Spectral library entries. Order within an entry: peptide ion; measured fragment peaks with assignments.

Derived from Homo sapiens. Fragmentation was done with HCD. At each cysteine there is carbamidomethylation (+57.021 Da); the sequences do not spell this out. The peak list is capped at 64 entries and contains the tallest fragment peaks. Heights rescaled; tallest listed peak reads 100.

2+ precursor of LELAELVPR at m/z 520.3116
productMz:120.081; ab:2
productMz:136.066; ab:1
productMz:136.076; ab:29
productMz:149.044; ab:4
productMz:157.133; ab:2; label:LA-CO internal
productMz:167.055; ab:7
productMz:168.055; ab:2
productMz:173.129; ab:6
productMz:175.119; ab:4; label:y1
productMz:183.112; ab:2
productMz:185.128; ab:6; label:LA internal
productMz:201.123; ab:4
productMz:215.118; ab:1
productMz:215.139; ab:41; label:a2
productMz:223.064; ab:2
productMz:239.095; ab:2
productMz:240.095; ab:2
productMz:243.134; ab:71; label:b2
productMz:249.159; ab:63
productMz:255.145; ab:1; label:y2-NH3
productMz:272.172; ab:21; label:y2
productMz:277.154; ab:29
productMz:281.051; ab:5
productMz:283.050; ab:3
productMz:299.061; ab:43
productMz:300.028; ab:1
productMz:301.059; ab:19
productMz:314.171; ab:6; label:ELA internal
productMz:322.188; ab:2
productMz:345.975; ab:2
productMz:356.218; ab:18; label:b3
productMz:359.027; ab:4
productMz:360.192; ab:7
productMz:361.026; ab:3
productMz:371.240; ab:13; label:y3
productMz:373.221; ab:5
productMz:378.202; ab:13
productMz:382.227; ab:1
productMz:399.249; ab:10; label:y7²⁺
productMz:415.034; ab:6
productMz:416.036; ab:14
productMz:421.256; ab:5
productMz:427.255; ab:9; label:b4
productMz:429.764; ab:4
productMz:431.265; ab:4
productMz:459.261; ab:5
productMz:468.752; ab:5
productMz:484.324; ab:23; label:y4
productMz:492.293; ab:16
productMz:505.103; ab:2
productMz:511.296; ab:21
productMz:530.298; ab:2
productMz:556.297; ab:5; label:b5
productMz:563.329; ab:46
productMz:563.416; ab:2
productMz:613.367; ab:38; label:y5
productMz:662.398; ab:23
productMz:669.383; ab:4; label:b6
productMz:684.403; ab:56; label:y6
productMz:763.445; ab:100
productMz:797.487; ab:81; label:y7
productMz:876.530; ab:7
productMz:908.520; ab:2; label:y8-H2O
productMz:926.529; ab:9; label:y8
Match probability: 99%

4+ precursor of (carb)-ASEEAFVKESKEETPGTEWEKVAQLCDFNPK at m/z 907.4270
productMz:120.081; ab:16; label:imm F
productMz:129.102; ab:100; label:y1-H2O
productMz:136.076; ab:11
productMz:159.092; ab:13; label:imm W
productMz:175.119; ab:16
productMz:184.072; ab:10; label:b2-H2O
productMz:202.082; ab:13; label:b2
productMz:217.081; ab:19; label:SE internal
productMz:226.155; ab:13; label:y2-H2O
productMz:228.170; ab:12; label:VK internal
productMz:240.134; ab:14; label:KE-H2O internal
productMz:244.165; ab:62; label:y2
productMz:258.145; ab:10; label:KE internal
productMz:259.093; ab:13; label:EE internal
productMz:270.108; ab:13
productMz:276.064; ab:12; label:CD internal
productMz:313.114; ab:26; label:b3-H2O
productMz:331.124; ab:20; label:b3
productMz:346.124; ab:17; label:SEE internal
productMz:358.207; ab:22; label:y3
productMz:399.236; ab:11
productMz:415.197; ab:12
productMz:417.162; ab:18; label:SEEA internal
productMz:460.167; ab:27; label:b4
productMz:505.277; ab:32; label:y4
productMz:524.237; ab:10
productMz:531.203; ab:24; label:b5
productMz:620.301; ab:9; label:y5
productMz:673.657; ab:14; label:y17³⁺
productMz:678.270; ab:10; label:b6
productMz:690.331; ab:9
productMz:700.291; ab:12; label:PGTEWE internal
productMz:780.336; ab:28; label:y6
productMz:818.404; ab:11
productMz:828.389; ab:10
productMz:832.406; ab:19
productMz:846.405; ab:10
productMz:889.470; ab:18
productMz:893.416; ab:24; label:y7
productMz:898.442; ab:20
productMz:927.457; ab:13
productMz:998.494; ab:10
productMz:1009.984; ab:71; label:y17²⁺
productMz:1021.478; ab:25; label:y8
productMz:1033.164; ab:11
productMz:1052.527; ab:10
productMz:1057.192; ab:21
productMz:1060.518; ab:16
productMz:1061.005; ab:13
productMz:1078.529; ab:11
productMz:1092.512; ab:63; label:y9
productMz:1099.533; ab:10; label:y28³⁺
productMz:1116.026; ab:9; label:y19-H2O²⁺
productMz:1125.533; ab:13
productMz:1133.514; ab:12
productMz:1139.563; ab:13
productMz:1149.564; ab:13
productMz:1187.593; ab:10
productMz:1191.575; ab:26; label:y10
productMz:1268.611; ab:19
productMz:1297.112; ab:12; label:y22²⁺
productMz:1319.675; ab:13; label:y11
productMz:1398.647; ab:15
productMz:1775.792; ab:10
Match probability: 99%